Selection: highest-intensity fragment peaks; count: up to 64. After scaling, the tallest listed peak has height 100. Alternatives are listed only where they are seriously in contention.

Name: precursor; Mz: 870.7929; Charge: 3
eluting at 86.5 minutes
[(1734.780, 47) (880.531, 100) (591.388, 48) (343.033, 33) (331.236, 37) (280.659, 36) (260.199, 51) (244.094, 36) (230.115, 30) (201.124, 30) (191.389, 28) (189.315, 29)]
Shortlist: {"QTLTDAIKDDSSVQDIAFAFLALK": "60%"}
Marked peaks: y(8)+ (880.531), y(2)+ (260.199), y(5)+ (591.388), y(3)+ (331.236), internal QD (244.094), b(2)+ (230.115)

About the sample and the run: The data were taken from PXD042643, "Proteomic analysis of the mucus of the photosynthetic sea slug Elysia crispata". The sample under study is from Elysia crispata. Sample details: material: mucus; time: adult. The proteins underwent trypsin digestion. The instrument was Q Exactive, and the fragmentation method was HCD.